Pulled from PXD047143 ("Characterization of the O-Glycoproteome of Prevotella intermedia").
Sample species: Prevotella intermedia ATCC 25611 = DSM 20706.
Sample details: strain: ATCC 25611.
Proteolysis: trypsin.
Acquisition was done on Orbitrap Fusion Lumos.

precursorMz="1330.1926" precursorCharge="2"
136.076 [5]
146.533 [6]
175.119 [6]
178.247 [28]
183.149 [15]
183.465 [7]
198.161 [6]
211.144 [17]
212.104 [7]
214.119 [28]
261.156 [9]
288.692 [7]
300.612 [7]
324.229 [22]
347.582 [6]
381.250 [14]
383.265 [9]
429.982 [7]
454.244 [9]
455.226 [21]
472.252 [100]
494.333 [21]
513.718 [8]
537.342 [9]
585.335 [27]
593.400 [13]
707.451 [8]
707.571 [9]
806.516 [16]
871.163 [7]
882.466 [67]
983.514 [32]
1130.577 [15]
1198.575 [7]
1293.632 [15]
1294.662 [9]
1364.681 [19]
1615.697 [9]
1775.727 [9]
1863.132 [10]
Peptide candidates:
1. VNVPILGLVENM(ox)AYFTPAELPNNK (0.90)
Formula: C121H191N29O36S
Theoretical neutral mass: 2658.3727 Da
Share of listed intensity explained: 74%
Bonds covered: 10 of 23
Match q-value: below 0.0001
Neutral mass: 2658.371 Da
Interpreted peaks: imm Y = 136.076; internal PI-CO = 183.149; internal PI = 211.144; internal PN = 212.104; b2 = 214.119; y2 = 261.156; internal PIL = 324.229; internal PILG = 381.250; internal LGLV = 383.265; y4-H2O = 454.244; y4-NH3 = 455.226; y4 = 472.252; internal PILGL = 494.333; y5 = 585.335; internal PILGLV = 593.400; b8 = 806.516; y8 = 882.466; y9 = 983.514; y10 = 1130.577; y11 = 1293.632; y12 = 1364.681